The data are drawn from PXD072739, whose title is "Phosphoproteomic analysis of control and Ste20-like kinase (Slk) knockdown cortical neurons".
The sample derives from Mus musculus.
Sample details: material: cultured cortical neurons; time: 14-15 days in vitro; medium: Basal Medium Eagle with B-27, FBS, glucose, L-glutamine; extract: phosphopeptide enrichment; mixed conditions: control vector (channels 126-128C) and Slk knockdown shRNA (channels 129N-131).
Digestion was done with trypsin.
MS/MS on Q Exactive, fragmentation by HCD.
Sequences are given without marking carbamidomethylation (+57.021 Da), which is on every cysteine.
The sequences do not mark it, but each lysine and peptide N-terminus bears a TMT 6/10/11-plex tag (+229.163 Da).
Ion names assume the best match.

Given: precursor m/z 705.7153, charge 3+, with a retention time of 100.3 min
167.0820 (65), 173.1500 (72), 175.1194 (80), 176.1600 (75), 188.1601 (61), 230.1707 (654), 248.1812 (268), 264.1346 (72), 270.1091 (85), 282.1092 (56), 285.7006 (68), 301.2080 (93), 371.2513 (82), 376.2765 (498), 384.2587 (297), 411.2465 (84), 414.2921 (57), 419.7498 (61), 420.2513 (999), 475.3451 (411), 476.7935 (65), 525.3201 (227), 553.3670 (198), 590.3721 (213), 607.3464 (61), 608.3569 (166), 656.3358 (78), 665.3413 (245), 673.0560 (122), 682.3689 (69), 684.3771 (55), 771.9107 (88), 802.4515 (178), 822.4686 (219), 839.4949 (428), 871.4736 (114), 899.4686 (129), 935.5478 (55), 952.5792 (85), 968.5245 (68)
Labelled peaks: 230.17: whole tag | 270.11: internal PGD | 285.70: b3²⁺ | 301.21: b1 | 376.28: y1 | 411.25: b6-H2O²⁺ | 414.29: b2 | 420.25: b6²⁺ | 475.35: y2 | 476.79: b7²⁺ | 525.32: b8²⁺ | 553.37: b3-NH3 | 590.37: y3 | 608.36: b10-H3PO4²⁺ | 673.06: precursor-H3PO4³⁺ | 771.91: b13-H3PO4²⁺ | 802.45: y5 | 822.47: b6-NH3 | 839.49: b6 | 871.47: y6-H3PO4 | 935.55: b7-NH3 | 952.58: b7 | 968.52: y7-H3PO4
Proposed peptides:
#1 ALRPGDLPPS[+79.9663]PDDVK | 0.99
Modifications: phosphorylation on S10; Chemical formula: C85[13C]8H154N21[15N]2O30P; Calculated monoisotopic mass: 2114.1179 Da; Precursor error: +2.9 ppm; Bond coverage: 10 of 14; Protein's organism: Mus musculus; Precursor neutral mass: 2114.124 Da; Residues the ladder does not order: P4-D6, P9-S10, P11-D12